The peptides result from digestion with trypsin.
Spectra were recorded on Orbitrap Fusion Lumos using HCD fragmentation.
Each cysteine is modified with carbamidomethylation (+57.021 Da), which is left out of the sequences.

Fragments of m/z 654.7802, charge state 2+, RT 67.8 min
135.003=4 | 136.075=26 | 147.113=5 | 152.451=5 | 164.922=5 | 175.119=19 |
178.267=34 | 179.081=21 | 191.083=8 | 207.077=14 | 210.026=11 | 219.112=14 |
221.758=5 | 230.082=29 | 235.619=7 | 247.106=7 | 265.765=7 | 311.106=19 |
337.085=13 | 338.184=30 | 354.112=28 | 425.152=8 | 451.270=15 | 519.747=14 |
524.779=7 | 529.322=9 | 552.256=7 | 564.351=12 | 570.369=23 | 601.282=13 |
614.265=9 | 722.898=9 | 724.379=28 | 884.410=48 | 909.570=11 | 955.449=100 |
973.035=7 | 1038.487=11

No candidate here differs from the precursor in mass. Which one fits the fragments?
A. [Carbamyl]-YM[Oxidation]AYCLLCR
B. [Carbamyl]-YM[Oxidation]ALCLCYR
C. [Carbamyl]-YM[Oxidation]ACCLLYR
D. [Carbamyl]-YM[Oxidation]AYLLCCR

C = [Carbamyl]-YM[Oxidation]ACCLLYR. b and y ions that find a matching peak: 6 for A, 7 for B, 10 for C and 6 for D.

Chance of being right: 85%
What each peak is: 175.119 y1; 338.184 y2; 451.270 y3; 564.351 y4; 724.379 y5; 884.410 y6; 955.449 y7; 207.077 b1; 354.112 b2; 425.152 b3; 1038.487 y8-CH4SO; 179.081 a1; 136.075 immonium Y